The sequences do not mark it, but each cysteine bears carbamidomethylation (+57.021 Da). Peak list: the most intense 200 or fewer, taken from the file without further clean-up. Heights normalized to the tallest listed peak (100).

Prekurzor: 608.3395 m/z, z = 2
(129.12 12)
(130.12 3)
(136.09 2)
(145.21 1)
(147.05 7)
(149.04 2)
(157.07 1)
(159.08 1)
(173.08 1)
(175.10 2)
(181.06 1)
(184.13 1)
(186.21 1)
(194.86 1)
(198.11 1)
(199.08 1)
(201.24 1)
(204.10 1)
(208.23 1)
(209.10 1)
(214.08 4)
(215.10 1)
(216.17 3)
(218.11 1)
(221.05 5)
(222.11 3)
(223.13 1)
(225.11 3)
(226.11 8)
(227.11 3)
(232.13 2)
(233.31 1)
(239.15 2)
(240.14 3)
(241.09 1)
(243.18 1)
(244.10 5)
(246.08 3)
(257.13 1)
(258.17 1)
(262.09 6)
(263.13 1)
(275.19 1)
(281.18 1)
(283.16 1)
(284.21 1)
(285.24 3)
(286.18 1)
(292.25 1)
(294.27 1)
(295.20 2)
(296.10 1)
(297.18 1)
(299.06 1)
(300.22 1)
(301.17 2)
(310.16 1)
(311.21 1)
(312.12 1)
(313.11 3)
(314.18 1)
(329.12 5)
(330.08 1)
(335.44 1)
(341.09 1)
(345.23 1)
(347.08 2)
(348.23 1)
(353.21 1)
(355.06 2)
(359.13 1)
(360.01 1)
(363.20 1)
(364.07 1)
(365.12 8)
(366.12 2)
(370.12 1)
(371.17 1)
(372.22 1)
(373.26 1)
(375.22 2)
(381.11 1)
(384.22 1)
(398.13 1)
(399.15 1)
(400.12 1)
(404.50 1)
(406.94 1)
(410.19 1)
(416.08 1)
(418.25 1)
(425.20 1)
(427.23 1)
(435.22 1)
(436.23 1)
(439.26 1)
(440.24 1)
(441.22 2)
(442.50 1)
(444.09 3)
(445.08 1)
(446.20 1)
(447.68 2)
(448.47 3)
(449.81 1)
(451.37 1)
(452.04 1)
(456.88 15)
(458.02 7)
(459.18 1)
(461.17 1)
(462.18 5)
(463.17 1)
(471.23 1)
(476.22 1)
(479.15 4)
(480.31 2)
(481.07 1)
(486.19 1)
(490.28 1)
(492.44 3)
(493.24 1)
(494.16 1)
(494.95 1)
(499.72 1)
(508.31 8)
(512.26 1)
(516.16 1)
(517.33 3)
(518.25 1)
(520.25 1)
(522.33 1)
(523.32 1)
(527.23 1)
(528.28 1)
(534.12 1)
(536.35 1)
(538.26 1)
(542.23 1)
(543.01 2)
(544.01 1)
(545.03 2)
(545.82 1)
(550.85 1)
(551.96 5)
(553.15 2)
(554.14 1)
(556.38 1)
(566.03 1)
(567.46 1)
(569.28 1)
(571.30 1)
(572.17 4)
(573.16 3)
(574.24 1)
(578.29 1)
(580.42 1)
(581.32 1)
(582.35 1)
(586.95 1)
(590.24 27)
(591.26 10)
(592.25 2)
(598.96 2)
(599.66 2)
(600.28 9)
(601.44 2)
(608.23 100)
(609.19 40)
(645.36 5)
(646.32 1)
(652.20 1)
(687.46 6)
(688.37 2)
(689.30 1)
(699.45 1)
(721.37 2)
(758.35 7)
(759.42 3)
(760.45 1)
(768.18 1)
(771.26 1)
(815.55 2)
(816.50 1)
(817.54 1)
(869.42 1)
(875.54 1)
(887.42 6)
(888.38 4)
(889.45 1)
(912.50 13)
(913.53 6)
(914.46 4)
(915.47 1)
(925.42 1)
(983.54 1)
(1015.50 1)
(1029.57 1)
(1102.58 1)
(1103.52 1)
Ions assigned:
y1 +R 175.10
y2 +A 246.08
y3 +Q[+0.9840] 375.22
y4 +A 446.20
y5 +A 517.33
y6 +Q 645.36
y7 +L 758.35
y8 +E 887.42
y8²⁺ 444.09
y9 +K 1015.50
y9²⁺ 508.31
y10 +S 1102.58
y10²⁺ 551.96
b3 +LSK 329.12
b5 +EL 571.30
b6 +Q 699.45
y8-H2O 869.42
b4-H2O 440.24
b4-NH3 441.22
a2 173.08
a3 301.17
precursor-NH3²⁺ 600.28
y5 M+1 518.25
y6 M+1 646.32
y7 M+1 759.42
y8 M+1 888.38
y10 M+1 1103.52
Peptide: LSKELQAAQ[+0.9840]AR [high, 98%]
Molecular formula: C51H90N16O18
Calculated mass: 1214.6619 Da
Intensity explained: 15%
From protein: Apolipoprotein E (APOE, P02649)
Position in protein: 111-121
Species: Homo sapiens
Neutral mass: 1214.664 Da

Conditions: The sample derives from Homo sapiens. CSF (1 mL) taken before anesthetic administration, centrifuged within one hour, stored at -80 °C; label-free LC-MS/MS on an Orbitrap Fusion Lumos. Conditions of this sample: material: cerebrospinal fluid; clinical group: non-pregnant. The protease here was trypsin. Instrument: Orbitrap Fusion Lumos, HCD. Fragment tolerance: 0.5 m/z.